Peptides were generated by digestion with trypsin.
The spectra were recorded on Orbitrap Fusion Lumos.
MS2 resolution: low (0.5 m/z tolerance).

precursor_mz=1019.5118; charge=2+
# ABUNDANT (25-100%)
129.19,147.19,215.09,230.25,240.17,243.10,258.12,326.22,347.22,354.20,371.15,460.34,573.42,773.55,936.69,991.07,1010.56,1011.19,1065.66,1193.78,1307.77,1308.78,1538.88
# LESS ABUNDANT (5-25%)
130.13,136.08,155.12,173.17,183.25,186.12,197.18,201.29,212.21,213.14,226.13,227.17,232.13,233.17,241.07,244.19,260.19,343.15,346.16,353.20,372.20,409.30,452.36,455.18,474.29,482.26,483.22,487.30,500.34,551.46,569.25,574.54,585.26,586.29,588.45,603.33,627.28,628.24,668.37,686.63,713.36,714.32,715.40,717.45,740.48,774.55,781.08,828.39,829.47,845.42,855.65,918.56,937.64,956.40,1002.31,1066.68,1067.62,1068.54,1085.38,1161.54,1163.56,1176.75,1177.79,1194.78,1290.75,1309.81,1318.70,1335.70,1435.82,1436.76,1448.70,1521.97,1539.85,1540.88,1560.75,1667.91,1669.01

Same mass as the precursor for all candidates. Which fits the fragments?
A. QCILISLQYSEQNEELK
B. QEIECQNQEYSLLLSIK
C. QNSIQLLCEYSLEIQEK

B

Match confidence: 99%
Fragment assignments: 147.19 is y1, 260.19 is y2, 347.22 is y3, 460.34 is y4, 573.42 is y5, 686.63 is y6, 773.55 is y7, 936.69 is y8, 1065.66 is y9, 1193.78 is y10, 1307.77 is y11, 1435.82 is y12, 1538.88 is y13, 1667.91 is y14, 258.12 is b2, 371.15 is b3, 500.34 is b4, 603.33 is b5, 845.42 is b7, 129.19 is y1-H2O, 918.56 is y8-H2O, 1290.75 is y11-NH3, 240.17 is b2-H2O, 353.20 is b3-H2O, 354.20 is b3-NH3, 482.26 is b4-H2O, 483.22 is b4-NH3, 585.26 is b5-H2O, 586.29 is b5-NH3, 713.36 is b6-H2O, 828.39 is b7-NH3, 956.40 is b8-NH3, 1085.38 is b9-NH3, 1448.70 is b12-NH3, 1560.75 is b13-H2O, 230.25 is a2, 343.15 is a3, 1010.56 is prec-H2O²⁺, 136.08 is imm. Y, 574.54 is y5 iso1, 774.55 is y7 iso1, 937.64 is y8 iso1, 1066.68 is y9 iso1, 1194.78 is y10 iso1, 1308.78 is y11 iso1, 1436.76 is y12 iso1, 1539.85 is y13 iso1, 1669.01 is y14 iso1